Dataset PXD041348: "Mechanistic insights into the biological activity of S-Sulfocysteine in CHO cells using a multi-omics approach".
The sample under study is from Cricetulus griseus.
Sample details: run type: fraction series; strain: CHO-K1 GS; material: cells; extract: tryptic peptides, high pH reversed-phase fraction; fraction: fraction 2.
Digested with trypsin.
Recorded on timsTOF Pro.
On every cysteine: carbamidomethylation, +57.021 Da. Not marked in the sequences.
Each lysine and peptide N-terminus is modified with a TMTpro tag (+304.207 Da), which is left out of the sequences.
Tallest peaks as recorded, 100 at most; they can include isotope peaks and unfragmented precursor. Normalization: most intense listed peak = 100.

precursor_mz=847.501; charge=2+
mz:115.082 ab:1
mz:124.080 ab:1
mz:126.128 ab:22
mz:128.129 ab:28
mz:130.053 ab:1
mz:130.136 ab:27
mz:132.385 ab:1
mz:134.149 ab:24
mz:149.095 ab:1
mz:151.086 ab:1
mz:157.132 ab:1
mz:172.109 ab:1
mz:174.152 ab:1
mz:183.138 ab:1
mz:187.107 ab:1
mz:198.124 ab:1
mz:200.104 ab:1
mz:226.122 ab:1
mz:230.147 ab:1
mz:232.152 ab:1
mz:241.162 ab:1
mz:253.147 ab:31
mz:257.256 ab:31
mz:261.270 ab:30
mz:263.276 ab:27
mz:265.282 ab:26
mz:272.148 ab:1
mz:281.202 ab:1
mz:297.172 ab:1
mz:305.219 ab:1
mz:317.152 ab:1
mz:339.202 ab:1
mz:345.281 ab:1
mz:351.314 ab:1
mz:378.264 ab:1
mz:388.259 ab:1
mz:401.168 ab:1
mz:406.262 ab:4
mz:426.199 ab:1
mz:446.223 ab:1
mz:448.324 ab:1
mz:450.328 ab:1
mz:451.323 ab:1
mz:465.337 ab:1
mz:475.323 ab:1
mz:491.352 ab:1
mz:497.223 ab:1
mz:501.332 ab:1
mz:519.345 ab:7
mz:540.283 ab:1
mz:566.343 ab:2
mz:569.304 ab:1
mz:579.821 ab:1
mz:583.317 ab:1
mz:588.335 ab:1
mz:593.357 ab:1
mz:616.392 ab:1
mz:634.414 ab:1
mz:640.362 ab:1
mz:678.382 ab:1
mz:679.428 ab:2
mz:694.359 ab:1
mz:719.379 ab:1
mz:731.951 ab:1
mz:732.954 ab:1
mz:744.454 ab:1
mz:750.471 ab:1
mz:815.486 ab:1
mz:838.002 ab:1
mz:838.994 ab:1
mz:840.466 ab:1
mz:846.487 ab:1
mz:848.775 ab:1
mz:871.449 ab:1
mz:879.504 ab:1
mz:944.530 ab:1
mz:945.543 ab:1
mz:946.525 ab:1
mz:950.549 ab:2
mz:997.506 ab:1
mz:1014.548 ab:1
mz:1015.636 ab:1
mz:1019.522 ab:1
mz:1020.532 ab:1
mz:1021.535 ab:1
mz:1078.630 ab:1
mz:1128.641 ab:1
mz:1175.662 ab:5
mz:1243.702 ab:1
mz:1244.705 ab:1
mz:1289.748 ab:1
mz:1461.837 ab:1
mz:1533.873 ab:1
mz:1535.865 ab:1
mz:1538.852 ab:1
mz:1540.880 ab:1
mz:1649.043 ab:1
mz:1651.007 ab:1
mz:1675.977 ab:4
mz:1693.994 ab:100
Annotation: 126.128: tag reporter; 128.129: tag reporter; 130.136: tag reporter; 134.149: tag reporter; 378.264: a1; 406.262: b1; 451.323: y1; 491.352: a2; 501.332: b2-H2O; 519.345: b2; 566.343: y2; 579.821: y8-NH3++; 588.335: y8++; 616.392: b3; 679.428: y3; 744.454: b4; 750.471: y4; 815.486: b5; 838.994: precursor-NH3++; 879.504: y5; 944.530: b6; 950.549: y6; 1128.641: b8; 1175.662: y8; 1243.702: b9; 1244.705: b9 iso1; 1693.994: precursor
Interpretation: TLPQAEALDK - fairly high
Chemical formula: C63[13C]14H130N14[15N]4O23 | Calculated monoisotopic mass: 1692.9907 Da | Cleavages seen: 9 of 9 | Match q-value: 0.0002 | From protein: GTP:AMP phosphotransferase AK3, mitochondrial (Ak3, G3HS21) | Position in protein: 95-104 | Order taken from the database: none